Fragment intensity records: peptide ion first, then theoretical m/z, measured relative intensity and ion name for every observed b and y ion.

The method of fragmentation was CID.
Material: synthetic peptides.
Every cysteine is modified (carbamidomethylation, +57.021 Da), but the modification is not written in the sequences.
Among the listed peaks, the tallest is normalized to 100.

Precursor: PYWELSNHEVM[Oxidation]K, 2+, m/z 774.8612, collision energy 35
261.12:21% <b2+>
294.15:15% <y2+>
387.18:2% <y6++>
393.22:18% <y3+>
447.20:24% <b3+>
487.24:6% <y8++>
514.24:5% <b8++>
522.26:21% <y4+>
551.76:2% <y9++>
576.25:54% <b4+>
578.76:7% <b9++>
628.29:20% <b10++>
644.80:100% <y10++>
659.32:30% <y5+>
689.33:36% <b5+>
701.81:34% <b11++>
726.33:35% <y11++>
776.36:1% <b6+>
860.39:87% <y7+>
890.40:8% <b7+>
973.48:56% <y8+>
1027.46:29% <b8+>
1102.52:37% <y9+>
1156.51:35% <b9+>
1255.57:58% <b10+>
1288.60:36% <y10+>
1402.61:14% <b11+>
1451.66:2% <y11+>

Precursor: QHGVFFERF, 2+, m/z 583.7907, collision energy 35
166.09:1% <y1+>
266.12:9% <b2+>
285.15:1% <b5++>
322.19:15% <y2+>
323.15:5% <b3+>
373.19:1% <y5++>
422.21:4% <b4+>
423.20:1% <b7++>
451.23:17% <y3+>
451.23:17% <y7++>
501.25:19% <b8++>
519.76:12% <y8++>
569.28:3% <b5+>
598.30:42% <y4+>
716.35:1% <b6+>
745.37:100% <y5+>
844.44:8% <y6+>
845.39:6% <b7+>
901.46:74% <y7+>
1001.50:3% <b8+>
1038.52:1% <y8+>

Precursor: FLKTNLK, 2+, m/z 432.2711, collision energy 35
147.11:4% <y1+>
260.20:2% <y2+>
261.16:15% <b2+>
302.19:10% <y5++>
358.74:11% <y6++>
359.22:2% <b6++>
374.24:3% <y3+>
389.25:1% <b3+>
475.29:30% <y4+>
490.30:2% <b4+>
603.38:100% <y5+>
604.35:25% <b5+>
716.47:13% <y6+>
717.43:18% <b6+>

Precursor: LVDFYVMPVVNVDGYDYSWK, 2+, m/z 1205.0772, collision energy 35
333.19:1% <y2+>
420.22:2% <y3+>
475.26:1% <b4+>
583.29:3% <y4+>
638.32:9% <b5+>
673.31:1% <y11++>
698.31:5% <y5+>
722.84:1% <y12++>
737.39:12% <b6+>
771.37:3% <y13++>
836.89:2% <y14++>
861.38:2% <y6+>
868.43:21% <b7+>
886.42:1% <y15++>
918.40:11% <y7+>
965.48:1% <b8+>
967.95:1% <y16++>
1033.43:16% <y8+>
1064.55:7% <b9+>
1099.00:1% <y18++>
1132.49:6% <y9+>
1148.54:1% <y19++>
1163.62:10% <b10+>
1246.54:25% <y10+>
1277.66:2% <b11+>
1345.61:14% <y11+>
1376.73:6% <b12+>
1444.67:3% <y12+>
1491.76:2% <b13+>
1541.73:100% <y13+>
1548.78:1% <b14+>
1672.77:35% <y14+>
1711.84:2% <b15+>
1771.84:9% <y15+>
1826.87:1% <b16+>
1934.90:2% <y16+>
1989.93:1% <b17+>

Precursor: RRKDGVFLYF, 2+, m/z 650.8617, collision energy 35
307.18:1% <b5++>
313.21:13% <b2+>
329.15:12% <y2+>
356.71:4% <b6++>
430.25:13% <b7++>
441.30:18% <b3+>
442.23:17% <y3+>
486.79:50% <b8++>
494.76:6% <y8++>
556.33:69% <b4+>
568.32:100% <b9++>
572.81:4% <y9++>
589.30:8% <y4+>
613.35:7% <b5+>
688.37:1% <y5+>
712.42:4% <b6+>
745.39:5% <y6+>
859.49:3% <b7+>
860.42:2% <y7+>
972.57:3% <b8+>
988.51:9% <y8+>
1135.64:3% <b9+>
1144.61:2% <y9+>

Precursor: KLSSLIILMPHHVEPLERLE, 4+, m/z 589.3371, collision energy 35
209.13:1% <y3++>
242.19:2% <b2+>
261.14:4% <y2+>
265.17:1% <b5++>
273.65:1% <y4++>
321.71:2% <b6++>
329.22:2% <b3+>
330.19:2% <y5++>
374.54:2% <y9+++>
378.72:22% <y6++>
416.25:2% <b4+>
417.25:4% <y3+>
420.22:1% <y10+++>
434.80:9% <b8++>
443.24:3% <y7++>
452.57:7% <y11+++>
457.60:4% <b12+++>
496.25:7% <y12+++>
500.32:3% <b9++>
529.33:14% <b5+>
533.64:28% <b14+++>
533.95:28% <y13+++>
546.29:15% <y4+>
548.84:4% <b10++>
561.30:23% <y9++>
565.99:7% <b15+++>
571.64:39% <y14+++>
603.69:3% <b16+++>
609.34:3% <y15+++>
617.37:2% <b11++>
629.83:14% <y10++>
642.42:26% <b6+>
647.03:3% <y16+++>
659.37:6% <y5+>
678.36:100% <y11++>
698.73:3% <b18+++>
705.05:4% <y18+++>
735.44:12% <b13++>
736.43:17% <b19+++>
742.75:19% <y19+++>
743.88:53% <y12++>
755.50:25% <b7+>
756.43:28% <y6+>
799.96:52% <b14++>
800.42:52% <y13++>
848.48:2% <b15++>
856.96:23% <y14++>
868.59:15% <b8+>
885.47:3% <y7+>
913.50:2% <y15++>
969.55:1% <b17++>
984.54:2% <y8+>
999.63:2% <b9+>
1013.56:1% <y17++>
1047.60:1% <b18++>
1057.08:1% <y18++>
1113.62:1% <y19++>
1121.59:2% <y9+>
1355.71:1% <y11+>
1469.87:1% <b13+>

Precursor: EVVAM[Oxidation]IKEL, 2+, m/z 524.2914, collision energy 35
229.12:21% <b2+>
261.14:36% <y2+>
325.18:1% <y5++>
328.19:9% <b3+>
360.70:15% <y6++>
389.24:100% <y3+>
394.22:3% <b7++>
399.22:6% <b4+>
410.24:63% <y7++>
458.74:47% <b8++>
502.32:69% <y4+>
546.26:8% <b5+>
649.36:41% <y5+>
659.34:26% <b6+>
720.40:72% <y6+>
787.44:48% <b7+>
819.46:51% <y7+>
916.48:47% <b8+>
918.53:2% <y8+>

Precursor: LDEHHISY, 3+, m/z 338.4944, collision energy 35
182.08:30% <y1+>
229.12:3% <b2+>
248.11:1% <b4++>
260.13:1% <y4++>
269.11:6% <y2+>
316.64:2% <b5++>
358.16:1% <b3+>
373.19:11% <b6++>
382.20:2% <y3+>
393.18:4% <y6++>
416.70:100% <b7++>
450.70:27% <y7++>
495.22:1% <b4+>
519.26:1% <y4+>
632.28:3% <b5+>
656.32:1% <y5+>
745.36:1% <b6+>

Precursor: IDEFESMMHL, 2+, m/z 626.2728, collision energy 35
229.12:34% <b2+>
269.16:15% <y2+>
358.16:25% <b3+>
374.16:3% <y6++>
400.20:23% <y3+>
447.70:2% <y7++>
505.23:22% <b4+>
512.22:13% <y8++>
531.24:36% <y4+>
560.73:35% <b9++>
569.73:12% <y9++>
618.27:100% <y5+>
634.27:6% <b5+>
721.30:7% <b6+>
747.32:90% <y6+>
852.34:8% <b7+>
894.38:88% <y7+>
983.38:5% <b8+>
1023.43:82% <y8+>
1120.44:7% <b9+>
1138.45:31% <y9+>

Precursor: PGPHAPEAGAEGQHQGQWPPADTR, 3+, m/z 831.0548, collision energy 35
252.13:2% <b3+>
276.17:25% <y2+>
379.19:1% <b8++>
389.19:4% <b4+>
391.19:2% <y3+>
443.21:4% <b10++>
460.23:25% <b5+>
462.23:2% <y4+>
507.74:2% <b11++>
514.25:2% <y9++>
536.25:1% <b12++>
557.28:2% <b6+>
559.28:7% <y5+>
578.28:3% <y10++>
600.28:2% <b13++>
646.81:6% <y11++>
656.34:68% <y6+>
668.81:6% <b14++>
686.33:8% <b7+>
732.83:23% <b15++>
739.35:14% <y13++>
757.36:7% <b8+>
761.35:7% <b16++>
814.38:15% <b9+>
825.37:1% <b17++>
839.39:3% <y15++>
842.42:14% <y7+>
885.42:4% <b10+>
903.42:15% <y17++>
918.41:80% <b18++>
966.94:5% <b19++>
970.47:3% <y8+>
1014.46:13% <b11+>
1015.47:8% <b20++>
1016.47:83% <y19++>
1027.50:23% <y9+>
1050.99:9% <b21++>
1051.99:21% <y20++>
1071.49:2% <b12+>
1108.50:100% <b22++>
1120.52:2% <y21++>
1155.55:10% <y10+>
1159.02:2% <b23++>
1169.04:1% <y22++>
1197.55:1% <y23++>
1199.54:11% <b13+>
1292.61:4% <y11+>
1336.60:6% <b14+>
1420.67:1% <y12+>
1464.66:1% <b15+>
1477.69:2% <y13+>
1606.74:1% <y14+>
1649.74:1% <b17+>
1835.82:2% <b18+>

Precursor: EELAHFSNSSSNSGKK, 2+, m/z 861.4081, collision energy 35
259.09:2% <b2+>
275.21:3% <y2+>
332.23:3% <y3+>
372.18:4% <b3+>
419.26:6% <y4+>
443.21:4% <b4+>
464.71:2% <b8++>
533.30:4% <y5+>
580.27:24% <b5+>
620.34:14% <y6+>
640.30:55% <y12++>
652.28:2% <b12++>
675.82:35% <y13++>
707.37:10% <y7+>
724.31:17% <b14++>
727.34:35% <b6+>
732.37:69% <y14++>
788.36:52% <b15++>
794.40:21% <y8+>
814.37:12% <b7+>
908.44:19% <y9+>
928.42:9% <b8+>
995.48:82% <y10+>
1015.45:9% <b9+>
1102.48:5% <b10+>
1142.54:100% <y11+>
1189.51:3% <b11+>
1279.60:38% <y12+>
1303.55:12% <b12+>
1350.64:9% <y13+>
1390.59:4% <b13+>
1447.61:6% <b14+>
1463.72:1% <y14+>
1575.70:10% <b15+>

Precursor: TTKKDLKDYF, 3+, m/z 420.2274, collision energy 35
166.09:38% <y1+>
166.10:38% <b3++>
203.10:4% <b2+>
230.15:1% <b4++>
286.64:1% <y4++>
287.66:13% <b5++>
329.15:12% <y2+>
331.20:2% <b3+>
343.18:3% <y5++>
344.21:2% <b6++>
400.69:2% <y6++>
408.25:37% <b7++>
444.18:1% <y3+>
459.29:3% <b4+>
464.74:4% <y7++>
465.77:14% <b8++>
528.79:32% <y8++>
547.30:100% <b9++>
572.27:8% <y4+>
574.32:4% <b5+>
579.31:22% <y9++>
685.36:9% <y5+>
687.40:2% <b6+>
800.38:2% <y6+>
815.50:1% <b7+>
928.48:1% <y7+>
930.53:1% <b8+>

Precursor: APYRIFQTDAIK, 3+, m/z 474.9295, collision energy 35
147.11:1% <y1+>
166.12:1% <y3++>
169.10:4% <b2+>
223.63:1% <y4++>
244.63:1% <b4++>
260.20:1% <y2+>
274.16:1% <y5++>
301.18:1% <b5++>
331.23:5% <y3+>
332.16:2% <b3+>
338.19:1% <y6++>
374.71:9% <b6++>
438.74:10% <b7++>
446.26:5% <y4+>
468.26:1% <y8++>
488.26:2% <b4+>
489.26:1% <b8++>
546.31:9% <y9++>
546.78:9% <b9++>
547.31:20% <y5+>
582.30:3% <b10++>
601.35:3% <b5+>
627.85:100% <y10++>
638.84:2% <b11++>
675.37:11% <y6+>
676.37:51% <y11++>
748.41:3% <b6+>
822.44:2% <y7+>
876.47:1% <b7+>
935.52:1% <y8+>
977.52:1% <b8+>
1091.62:1% <y9+>
1092.55:1% <b9+>
1163.58:1% <b10+>